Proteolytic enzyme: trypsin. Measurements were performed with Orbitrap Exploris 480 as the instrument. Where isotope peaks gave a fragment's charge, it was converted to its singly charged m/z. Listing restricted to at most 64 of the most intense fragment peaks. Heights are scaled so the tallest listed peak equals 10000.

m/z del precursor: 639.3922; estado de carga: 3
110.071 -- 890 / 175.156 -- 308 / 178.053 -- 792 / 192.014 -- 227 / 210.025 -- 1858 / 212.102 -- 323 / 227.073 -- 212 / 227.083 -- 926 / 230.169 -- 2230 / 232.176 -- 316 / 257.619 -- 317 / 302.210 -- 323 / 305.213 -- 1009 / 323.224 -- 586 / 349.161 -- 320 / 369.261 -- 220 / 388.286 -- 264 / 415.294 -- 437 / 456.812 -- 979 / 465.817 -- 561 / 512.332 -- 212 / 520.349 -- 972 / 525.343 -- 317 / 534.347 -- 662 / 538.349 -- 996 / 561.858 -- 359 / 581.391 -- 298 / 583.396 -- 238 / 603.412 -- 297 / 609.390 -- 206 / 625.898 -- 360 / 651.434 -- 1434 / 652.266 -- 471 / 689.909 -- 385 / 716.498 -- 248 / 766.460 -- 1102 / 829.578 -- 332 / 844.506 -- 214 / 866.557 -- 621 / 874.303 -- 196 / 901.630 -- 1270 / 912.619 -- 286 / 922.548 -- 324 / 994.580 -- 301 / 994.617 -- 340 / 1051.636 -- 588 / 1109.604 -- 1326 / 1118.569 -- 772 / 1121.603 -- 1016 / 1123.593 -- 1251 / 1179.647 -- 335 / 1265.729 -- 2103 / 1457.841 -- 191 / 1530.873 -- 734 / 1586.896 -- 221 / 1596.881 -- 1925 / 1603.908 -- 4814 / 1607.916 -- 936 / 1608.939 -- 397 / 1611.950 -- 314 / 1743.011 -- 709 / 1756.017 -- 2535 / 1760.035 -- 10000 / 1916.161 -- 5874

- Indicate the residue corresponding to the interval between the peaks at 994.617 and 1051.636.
  The gap amounts to 57.019; the matching residue is glycine (G) at residue mass 57.021.

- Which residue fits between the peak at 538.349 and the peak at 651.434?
  Spacing 113.085 -> leucine or isoleucine (L/I), residue mass 113.084.

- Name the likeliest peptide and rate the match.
  (tmtpro)-K(tmtpro)EQGVDLSK(tmtpro) (confidence 0.99)

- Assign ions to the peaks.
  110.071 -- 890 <?> / 175.156 -- 308 <?> / 178.053 -- 792 <?> / 192.014 -- 227 <?> / 210.025 -- 1858 <?> / 212.102 -- 323 <?> / 227.073 -- 212 <?> / 227.083 -- 926 <?> / 230.169 -- 2230 <?> / 232.176 -- 316 <?> / 257.619 -- 317 <?> / 302.210 -- 323 <?> / 305.213 -- 1009 <whole tag> / 323.224 -- 586 <?> / 349.161 -- 320 <?> / 369.261 -- 220 <b1++> / 388.286 -- 264 <?> / 415.294 -- 437 <?> / 456.812 -- 979 <?> / 465.817 -- 561 <?> / 512.332 -- 212 <?> / 520.349 -- 972 <?> / 525.343 -- 317 <?> / 534.347 -- 662 <?> / 538.349 -- 996 <y2> / 561.858 -- 359 <?> / 581.391 -- 298 <?> / 583.396 -- 238 <?> / 603.412 -- 297 <?> / 609.390 -- 206 <?> / 625.898 -- 360 <?> / 651.434 -- 1434 <y3> / 652.266 -- 471 <?> / 689.909 -- 385 <b7++> / 716.498 -- 248 <?> / 766.460 -- 1102 <y4> / 829.578 -- 332 <?> / 844.506 -- 214 <?> / 866.557 -- 621 <b2> / 874.303 -- 196 <?> / 901.630 -- 1270 <?> / 912.619 -- 286 <?> / 922.548 -- 324 <y6> / 994.580 -- 301 <?> / 994.617 -- 340 <b3> / 1051.636 -- 588 <b4> / 1109.604 -- 1326 <?> / 1118.569 -- 772 <?> / 1121.603 -- 1016 <?> / 1123.593 -- 1251 <?> / 1179.647 -- 335 <y8> / 1265.729 -- 2103 <b6> / 1457.841 -- 191 <?> / 1530.873 -- 734 <?> / 1586.896 -- 221 <?> / 1596.881 -- 1925 <?> / 1603.908 -- 4814 <?> / 1607.916 -- 936 <?> / 1608.939 -- 397 <?> / 1611.950 -- 314 <?> / 1743.011 -- 709 <?> / 1756.017 -- 2535 <?> / 1760.035 -- 10000 <?> / 1916.161 -- 5874 <precursor>

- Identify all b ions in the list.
  b1, b2, b3, b4, b6 and b7.

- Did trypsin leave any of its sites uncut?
  1 left uncut: after K1.

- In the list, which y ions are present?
  y2, y3, y4, y6 and y8.

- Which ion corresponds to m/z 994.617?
  The identity of the m/z 994.617 peak is b3: the first 3 residues (KEQ), charge 1+.